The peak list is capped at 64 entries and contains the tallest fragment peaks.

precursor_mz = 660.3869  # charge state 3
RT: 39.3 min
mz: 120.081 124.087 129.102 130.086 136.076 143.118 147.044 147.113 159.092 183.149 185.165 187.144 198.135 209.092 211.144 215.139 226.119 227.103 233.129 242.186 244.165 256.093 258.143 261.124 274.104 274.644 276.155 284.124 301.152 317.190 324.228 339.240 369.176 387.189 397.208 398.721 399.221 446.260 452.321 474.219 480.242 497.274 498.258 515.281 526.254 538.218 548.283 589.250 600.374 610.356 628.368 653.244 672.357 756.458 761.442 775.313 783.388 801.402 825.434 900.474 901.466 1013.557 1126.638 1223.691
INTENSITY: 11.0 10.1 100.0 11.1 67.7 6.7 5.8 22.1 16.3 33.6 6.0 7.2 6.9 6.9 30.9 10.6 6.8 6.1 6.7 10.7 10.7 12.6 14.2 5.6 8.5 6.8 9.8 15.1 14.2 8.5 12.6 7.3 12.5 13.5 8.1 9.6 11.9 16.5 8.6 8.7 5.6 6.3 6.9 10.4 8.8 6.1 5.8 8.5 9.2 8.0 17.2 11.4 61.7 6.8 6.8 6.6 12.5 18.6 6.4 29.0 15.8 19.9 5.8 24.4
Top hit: [Carbamidomethyl]-KDTIIKPLLVEPEGLEK
Match confidence: 45%
Other candidates: KD[Carbamidomethyl]TIIKPLLVEPEGLEK 30%
Positional isomers that this scan does not fully resolve.
Measured neutral mass: 1978.139 Da
Ions assigned for the leading candidate:
129.102,y1-H2O
130.086,y1-NH3
147.113,y1
258.143,b4^2
276.155,y2
284.124,b2-NH3
301.152,b2
324.228,internal PLL
339.240,internal IKP
397.208,internal PEGL
446.260,y4
452.321,internal IIKP
497.274,b4-H2O
498.258,b4-NH3
515.281,b4
526.254,internal PEGLE
600.374,a5
610.356,b5-H2O
628.368,b5
672.357,y6
756.458,b6
783.388,y7-H2O
801.402,y7
900.474,y8
1013.557,y9
1126.638,y10
1223.691,y11

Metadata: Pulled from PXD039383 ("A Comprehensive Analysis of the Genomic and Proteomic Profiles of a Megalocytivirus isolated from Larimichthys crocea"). Source species: Megalocytivirus sp. The sample: strain: FD201807; material: supernatant of virus-infected cells; genome: OQ475017. enzyme=trypsin. Precursors were fragmented using HCD; instrument: Q Exactive HF.